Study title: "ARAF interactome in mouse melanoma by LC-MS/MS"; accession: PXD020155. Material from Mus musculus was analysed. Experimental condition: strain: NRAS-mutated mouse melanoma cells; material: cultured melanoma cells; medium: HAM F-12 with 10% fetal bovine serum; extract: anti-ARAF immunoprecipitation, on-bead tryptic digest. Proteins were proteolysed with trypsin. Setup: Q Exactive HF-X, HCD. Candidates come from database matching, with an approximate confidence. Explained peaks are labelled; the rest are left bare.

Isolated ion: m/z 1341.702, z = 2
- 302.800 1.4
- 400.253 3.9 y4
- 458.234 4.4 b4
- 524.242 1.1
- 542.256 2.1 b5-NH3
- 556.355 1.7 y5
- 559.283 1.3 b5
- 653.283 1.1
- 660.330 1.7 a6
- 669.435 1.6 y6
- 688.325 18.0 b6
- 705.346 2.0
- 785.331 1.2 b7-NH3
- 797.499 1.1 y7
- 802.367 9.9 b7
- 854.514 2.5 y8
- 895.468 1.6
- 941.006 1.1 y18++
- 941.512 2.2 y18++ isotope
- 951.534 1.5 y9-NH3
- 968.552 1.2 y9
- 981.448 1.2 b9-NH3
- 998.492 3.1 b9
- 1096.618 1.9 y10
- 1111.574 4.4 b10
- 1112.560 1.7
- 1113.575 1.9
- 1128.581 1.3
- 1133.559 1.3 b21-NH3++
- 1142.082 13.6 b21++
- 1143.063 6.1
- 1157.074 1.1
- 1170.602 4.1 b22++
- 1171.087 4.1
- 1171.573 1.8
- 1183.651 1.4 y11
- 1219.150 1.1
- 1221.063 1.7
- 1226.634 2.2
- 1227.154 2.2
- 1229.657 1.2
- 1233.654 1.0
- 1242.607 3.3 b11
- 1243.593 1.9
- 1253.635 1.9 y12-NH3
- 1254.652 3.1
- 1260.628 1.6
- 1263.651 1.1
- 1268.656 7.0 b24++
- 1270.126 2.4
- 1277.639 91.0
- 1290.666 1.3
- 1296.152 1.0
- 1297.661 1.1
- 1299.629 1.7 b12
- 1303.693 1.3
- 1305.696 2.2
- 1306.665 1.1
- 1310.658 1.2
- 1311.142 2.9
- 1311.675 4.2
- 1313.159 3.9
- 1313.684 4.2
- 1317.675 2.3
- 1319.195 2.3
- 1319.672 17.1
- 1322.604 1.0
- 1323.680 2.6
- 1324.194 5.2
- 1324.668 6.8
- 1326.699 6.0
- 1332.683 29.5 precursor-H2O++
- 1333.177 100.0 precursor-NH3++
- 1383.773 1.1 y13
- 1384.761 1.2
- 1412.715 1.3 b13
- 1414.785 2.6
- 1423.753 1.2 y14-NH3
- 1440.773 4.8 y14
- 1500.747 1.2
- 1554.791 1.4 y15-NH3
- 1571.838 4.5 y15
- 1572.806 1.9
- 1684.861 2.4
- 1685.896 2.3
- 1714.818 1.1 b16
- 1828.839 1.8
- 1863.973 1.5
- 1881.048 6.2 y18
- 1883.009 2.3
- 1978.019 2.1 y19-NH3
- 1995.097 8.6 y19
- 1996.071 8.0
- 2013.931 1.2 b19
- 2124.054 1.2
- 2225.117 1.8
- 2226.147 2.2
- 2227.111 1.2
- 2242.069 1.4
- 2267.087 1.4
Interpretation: [Acetyl]-STARTENPVIMGLSSQNGQLRGPVK [almost certain, 99%]
Chemical formula: C112H192N36O38S
Theoretical neutral mass: 2681.3919 Da
Intensity explained: 53%
Backbone bonds with an ion: 19 of 24
Organism: Mus musculus